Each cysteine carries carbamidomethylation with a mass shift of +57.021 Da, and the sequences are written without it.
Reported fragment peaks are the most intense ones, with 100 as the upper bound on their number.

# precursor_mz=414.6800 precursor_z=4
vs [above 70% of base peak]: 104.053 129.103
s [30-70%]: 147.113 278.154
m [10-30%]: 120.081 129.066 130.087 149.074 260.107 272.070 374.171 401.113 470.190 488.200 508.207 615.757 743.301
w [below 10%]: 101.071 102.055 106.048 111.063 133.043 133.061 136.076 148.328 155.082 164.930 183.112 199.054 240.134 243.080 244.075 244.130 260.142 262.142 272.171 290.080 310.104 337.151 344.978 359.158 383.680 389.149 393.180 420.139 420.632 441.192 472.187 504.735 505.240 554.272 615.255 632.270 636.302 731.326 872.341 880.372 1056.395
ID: MQCEVKDEKDDMK, probability 0.90
Theoretical neutral mass: 1654.7001 Da
Cleavages seen: 10 of 12
From protein: Protein LLP homolog (LLPH, Q9BRT6)
Position in protein: 62-74
Order taken from the database: M1-Q2, D7-E8
Ions assigned:
147.113: y1
278.154: y2
393.180: y3
508.207: y4
636.302: y5
880.372: y7
504.735: y8 2+
554.272: y9 2+
260.107: b2
420.139: b3
632.270: b10 2+
129.103: y1-H2O
130.087: y1-NH3
260.142: y2-H2O
374.171: y6-H2O 2+
243.080: b2-NH3
244.130: internal-KD
272.070: internal-CE-H2O
290.080: internal-CE
359.158: internal-KDD
389.149: internal-CEV
488.200: internal-DEKD
101.071: imm Q
102.055: imm E
104.053: imm M
133.043: imm C(cam)

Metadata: Sample origin: Homo sapiens. Conditions of this sample: strain: MCF7; material: cell line. The peptides come from proteins digested with trypsin. The fragments were produced by HCD.